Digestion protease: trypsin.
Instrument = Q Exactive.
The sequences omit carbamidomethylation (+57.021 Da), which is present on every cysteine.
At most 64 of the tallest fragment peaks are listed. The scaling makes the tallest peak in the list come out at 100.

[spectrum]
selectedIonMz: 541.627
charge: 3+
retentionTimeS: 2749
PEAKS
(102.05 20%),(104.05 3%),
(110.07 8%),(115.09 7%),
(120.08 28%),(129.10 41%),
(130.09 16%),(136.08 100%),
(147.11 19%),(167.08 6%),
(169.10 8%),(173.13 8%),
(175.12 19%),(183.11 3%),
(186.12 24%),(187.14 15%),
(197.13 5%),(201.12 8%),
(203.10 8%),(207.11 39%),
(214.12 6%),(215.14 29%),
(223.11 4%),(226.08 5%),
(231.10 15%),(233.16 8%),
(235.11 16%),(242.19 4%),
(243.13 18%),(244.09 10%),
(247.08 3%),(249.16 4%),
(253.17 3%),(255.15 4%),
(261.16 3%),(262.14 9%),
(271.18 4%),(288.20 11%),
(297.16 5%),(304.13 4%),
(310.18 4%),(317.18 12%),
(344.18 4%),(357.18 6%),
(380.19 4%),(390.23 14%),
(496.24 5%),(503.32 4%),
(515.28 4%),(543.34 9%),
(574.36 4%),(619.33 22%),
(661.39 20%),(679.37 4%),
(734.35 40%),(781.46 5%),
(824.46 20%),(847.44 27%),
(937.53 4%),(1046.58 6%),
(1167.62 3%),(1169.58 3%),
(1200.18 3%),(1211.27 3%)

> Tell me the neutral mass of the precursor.
Mass (neutral) 1621.859 Da, computed as (m/z − 1.00728) × 3.

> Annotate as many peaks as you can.
* 147.11 = y1 +K
* 262.14 = y2 +D
* 390.23 = y3 +K
* 503.32 = y4 +I
* 574.36 = y5 +A
* 661.39 = y6 +S
* 824.46 = y7 +Y
* 937.53 = y8 +L
* 1167.62 = y10 +TE
* 243.13 = b2 +IE
* 357.18 = b3 +N
* 129.10 = y1-H2O
* 130.09 = y1-NH3
* 215.14 = a2
* 344.18 = internal-TEL
* 102.05 = immonium E
* 136.08 = immonium Y

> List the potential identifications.
IENVTELYSAIKDK [99%]

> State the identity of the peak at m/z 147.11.
The ion y1 gives the peak at m/z 147.11; it corresponds to the last residue (K), charge 1+.

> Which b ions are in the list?
b2 and b3.

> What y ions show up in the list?
y1, y2, y3, y4, y5, y6, y7, y8 and y10.